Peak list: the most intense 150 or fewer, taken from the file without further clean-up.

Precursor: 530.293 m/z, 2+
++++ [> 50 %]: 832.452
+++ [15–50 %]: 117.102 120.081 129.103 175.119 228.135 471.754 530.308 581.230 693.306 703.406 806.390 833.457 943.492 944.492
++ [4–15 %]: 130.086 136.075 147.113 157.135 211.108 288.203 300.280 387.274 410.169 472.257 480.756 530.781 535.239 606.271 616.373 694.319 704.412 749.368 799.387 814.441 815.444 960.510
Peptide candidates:
#1 VQESTQVLR	99%
Monoisotopic mass: 1058.5720 Da
Share of listed intensity explained: 64%
Bonds covered: 7 of 8
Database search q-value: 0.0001
Observed mass: 1058.571 Da
Ions assigned: {"175.12": "y1+", "211.11": "b2-NH3+", "228.14": "b2+", "288.20": "y2+", "387.27": "y3+", "471.75": "y8-H2O++", "472.26": "y8-H2O++ iso1", "480.76": "y8++", "616.37": "y5+", "703.41": "y6+", "704.41": "y6+ iso1", "814.44": "y7-H2O+", "815.44": "y7-H2O+ iso1", "832.45": "y7+", "833.46": "y7+ iso1", "943.49": "y8-NH3+", "944.49": "y8-NH3+ iso1", "960.51": "y8+"}

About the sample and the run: The material is from Mus musculus. Proteins were digested with trypsin. Fragment spectra were generated by HCD and measured on Orbitrap Exploris 480.